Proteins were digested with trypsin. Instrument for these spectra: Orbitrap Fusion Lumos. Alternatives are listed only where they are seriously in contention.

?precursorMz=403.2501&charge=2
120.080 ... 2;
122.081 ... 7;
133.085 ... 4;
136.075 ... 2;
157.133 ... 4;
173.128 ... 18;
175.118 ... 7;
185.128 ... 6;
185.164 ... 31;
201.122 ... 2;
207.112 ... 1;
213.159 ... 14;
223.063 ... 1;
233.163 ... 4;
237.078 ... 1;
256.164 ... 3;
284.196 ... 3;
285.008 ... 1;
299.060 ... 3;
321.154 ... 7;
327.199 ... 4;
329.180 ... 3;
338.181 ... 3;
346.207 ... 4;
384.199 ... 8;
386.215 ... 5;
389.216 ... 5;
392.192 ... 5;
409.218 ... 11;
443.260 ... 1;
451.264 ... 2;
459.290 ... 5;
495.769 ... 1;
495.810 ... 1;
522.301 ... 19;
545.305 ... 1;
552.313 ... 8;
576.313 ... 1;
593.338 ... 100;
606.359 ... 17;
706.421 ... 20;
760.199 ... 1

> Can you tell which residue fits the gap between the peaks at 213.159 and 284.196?
The residue mass of alanine (A) is 71.037, which matches the gap of 71.037.

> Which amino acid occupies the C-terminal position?
The residue is arginine (R).

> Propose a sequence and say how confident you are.
VLALAYR, probability 99%

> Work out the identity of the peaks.
imm. Y (136.075); int(LA-CO) (157.133); y1 (175.118); int(LA) (185.128); a2 (185.164); b2 (213.159); int(ALA) (256.164); b3 (284.196); y2-NH3 (321.154); y2 (338.181); y3-NH3 (392.192); y3 (409.218); y4 (522.301); y5-NH3 (576.313); y5 (593.338); y6 (706.421)

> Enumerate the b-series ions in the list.
b2 and b3.

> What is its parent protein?
Cation-transporting ATPase (SS50377_17669, V6LEI0), residues 717 to 723.

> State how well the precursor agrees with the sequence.
A theoretical m/z of 403.2502 puts the error at -0.2 ppm.

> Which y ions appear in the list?
y1, y2, y3, y4, y5 and y6.